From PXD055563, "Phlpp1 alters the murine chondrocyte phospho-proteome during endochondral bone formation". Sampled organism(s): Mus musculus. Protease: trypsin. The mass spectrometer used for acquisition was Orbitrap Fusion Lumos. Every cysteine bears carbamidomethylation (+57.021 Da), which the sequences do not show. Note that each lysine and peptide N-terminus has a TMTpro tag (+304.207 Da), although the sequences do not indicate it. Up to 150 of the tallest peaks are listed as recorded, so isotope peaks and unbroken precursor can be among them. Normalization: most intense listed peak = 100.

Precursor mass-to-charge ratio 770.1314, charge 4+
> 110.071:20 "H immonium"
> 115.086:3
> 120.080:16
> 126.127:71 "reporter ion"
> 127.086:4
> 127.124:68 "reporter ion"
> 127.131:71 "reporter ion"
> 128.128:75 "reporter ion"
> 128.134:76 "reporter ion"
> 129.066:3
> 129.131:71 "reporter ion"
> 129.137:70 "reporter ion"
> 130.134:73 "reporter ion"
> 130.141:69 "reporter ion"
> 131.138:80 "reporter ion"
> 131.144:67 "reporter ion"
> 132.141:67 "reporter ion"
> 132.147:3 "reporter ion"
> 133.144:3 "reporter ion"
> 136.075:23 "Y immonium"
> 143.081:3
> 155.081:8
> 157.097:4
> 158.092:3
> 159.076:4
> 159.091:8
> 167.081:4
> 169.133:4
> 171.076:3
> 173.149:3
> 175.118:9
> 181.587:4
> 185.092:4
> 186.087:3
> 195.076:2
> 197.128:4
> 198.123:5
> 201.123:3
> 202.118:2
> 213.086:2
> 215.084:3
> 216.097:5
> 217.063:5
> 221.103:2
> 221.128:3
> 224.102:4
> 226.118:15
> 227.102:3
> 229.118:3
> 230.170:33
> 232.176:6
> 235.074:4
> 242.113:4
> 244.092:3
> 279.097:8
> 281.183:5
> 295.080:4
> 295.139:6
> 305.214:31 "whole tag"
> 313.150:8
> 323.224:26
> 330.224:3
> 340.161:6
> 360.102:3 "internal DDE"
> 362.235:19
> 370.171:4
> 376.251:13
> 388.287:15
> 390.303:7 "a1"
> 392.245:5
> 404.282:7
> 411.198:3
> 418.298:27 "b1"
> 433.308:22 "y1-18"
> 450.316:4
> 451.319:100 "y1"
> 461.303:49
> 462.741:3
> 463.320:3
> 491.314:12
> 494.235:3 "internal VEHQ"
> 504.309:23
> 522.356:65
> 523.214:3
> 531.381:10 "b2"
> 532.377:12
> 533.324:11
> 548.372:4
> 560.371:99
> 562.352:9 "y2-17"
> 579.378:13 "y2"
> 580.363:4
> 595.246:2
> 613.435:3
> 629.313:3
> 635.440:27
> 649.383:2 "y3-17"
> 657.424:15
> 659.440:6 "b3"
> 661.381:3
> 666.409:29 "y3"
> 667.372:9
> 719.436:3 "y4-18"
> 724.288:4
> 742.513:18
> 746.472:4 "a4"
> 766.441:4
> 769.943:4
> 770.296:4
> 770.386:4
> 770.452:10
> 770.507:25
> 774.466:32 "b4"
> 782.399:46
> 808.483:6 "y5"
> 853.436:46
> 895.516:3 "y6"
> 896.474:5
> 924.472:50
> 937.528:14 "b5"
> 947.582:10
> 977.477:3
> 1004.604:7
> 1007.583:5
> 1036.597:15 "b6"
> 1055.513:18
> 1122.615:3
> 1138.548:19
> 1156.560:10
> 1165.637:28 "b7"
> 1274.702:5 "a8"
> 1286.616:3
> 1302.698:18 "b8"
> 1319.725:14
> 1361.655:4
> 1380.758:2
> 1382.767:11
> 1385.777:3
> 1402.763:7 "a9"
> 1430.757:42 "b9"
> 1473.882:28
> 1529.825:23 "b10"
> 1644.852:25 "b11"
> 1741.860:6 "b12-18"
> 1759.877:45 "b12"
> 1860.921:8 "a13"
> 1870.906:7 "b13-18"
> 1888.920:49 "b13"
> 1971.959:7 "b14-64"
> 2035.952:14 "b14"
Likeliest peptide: ILQDYVEHQVDDEM[+15.9949]M[+15.9949]SAASQK
Est. probability: 99%
Next best: n/a
Modified residues: oxidation on M14 and oxidation on M15; Elemental formula: C118[13C]14H211N29[15N]4O46S2; Theoretical neutral mass: 3076.4978 Da; Share of listed intensity explained: 59%; Cleavages seen: 19 of 20; Protein match: Asparagine synthetase [glutamine-hydrolyzing] (Asns, Q61024); Residues: 484-504; Species: Mus musculus; Precursor neutral mass: 3076.496 Da
Likely interfering peptide: AQYDAAMTFGPSQIAK (3+, m/z 769.75): 504.31 [b2] | 522.36 [y2] | 635.44 [y3] | 667.37 [b3] | 782.40 [b4] | 853.44 [b5] | 924.47 [b6] | 947.58 [y6] | 1004.60 [y7] | 1055.51 [b7] | 1156.56 [b8]